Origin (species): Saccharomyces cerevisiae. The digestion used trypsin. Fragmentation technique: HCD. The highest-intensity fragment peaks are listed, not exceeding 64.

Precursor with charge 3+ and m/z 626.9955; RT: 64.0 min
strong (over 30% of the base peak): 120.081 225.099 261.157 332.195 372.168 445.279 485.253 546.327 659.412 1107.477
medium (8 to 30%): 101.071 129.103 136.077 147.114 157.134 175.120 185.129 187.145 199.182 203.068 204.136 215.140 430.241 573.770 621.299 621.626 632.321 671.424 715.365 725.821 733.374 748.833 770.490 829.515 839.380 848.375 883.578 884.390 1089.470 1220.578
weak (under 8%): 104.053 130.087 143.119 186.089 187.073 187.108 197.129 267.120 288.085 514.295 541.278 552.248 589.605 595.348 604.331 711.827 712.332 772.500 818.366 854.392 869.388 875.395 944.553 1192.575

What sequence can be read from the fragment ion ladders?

The precursor at m/z 626.9955 with charge 3+ has a neutral mass of 1877.965 Da.

y ions, from the C-terminus, starting at water plus a proton (19.018):
y1 147.114: +128.096 = K
y2 204.136: +57.022 = G
y3 261.157: +57.021 = G
y4 332.195: +71.038 = A
y5 445.279: +113.084 = L/I
y6 546.327: +101.048 = T
y7 659.412: +113.085 = L/I
y8 772.500: +113.088 = L/I
y9 829.515: +57.015 = G
y10 944.553: +115.038 = tentatively D
MH+ exceeds the last y ion by 934.42, corresponding to a gap, not read here

b-ion series, N-terminus onward, starting at 1.007 (a proton):
b2 225.099: +224.092 = a gap consistent with H + S
b3 372.168: +147.069 = F
b4 485.253: +113.085 = L/I
b5 632.321: +147.068 = F
b6 733.374: +101.053 = T
b? 1107.477: +374.103 = a gap, not read here
b? 1220.578: +113.101 = L/I

b 733.374 plus y 944.553 differs from the neutral mass plus two protons by 202.05 = a gap consistent with D + S

The steps fix (224.092 Da)FLFT(202.05 Da)(115.038 Da)GLLTLAGGK, where a mass stands for residues that they leave open. Read L as L or I.

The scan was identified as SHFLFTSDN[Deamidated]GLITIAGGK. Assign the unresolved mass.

The gap of 224.092 is SH, calculated 224.091.
The gap of 202.05 is SD, calculated 202.059.
The gap of 115.038 is N[Deamidated], calculated 115.027.
Calculated mass 1877.952 Da; observed 1877.965 Da.

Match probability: 98%
Peak annotations: 120.081 [immonium F]; 129.103 [y1-H2O]; 130.087 [y1-NH3]; 147.114 [y1]; 157.134 [int(IA-CO)]; 185.129 [int(IA)]; 186.089 [int(AGG)]; 187.108 [y2-NH3]; 187.145 [int(IT-CO)]; 197.129 [int(IT-H2O)]; 203.068 [int(SD)]; 204.136 [y2]; 215.140 [int(IT)]; 225.099 [b2]; 261.157 [y3]; 288.085 [int(DN[Deamidated]G)]; 332.195 [y4]; 372.168 [b3]; 445.279 [y5]; 485.253 [b4]; 546.327 [y6]; 604.331 [a5]; 632.321 [b5]; 659.412 [y7]; 715.365 [b6-H2O]; 733.374 [b6]; 772.500 [y8]; 829.515 [y9]; 944.553 [y10]; 1089.470 [b10-H2O]; 1107.477 [b10]; 1192.575 [a11]; 1220.578 [b11]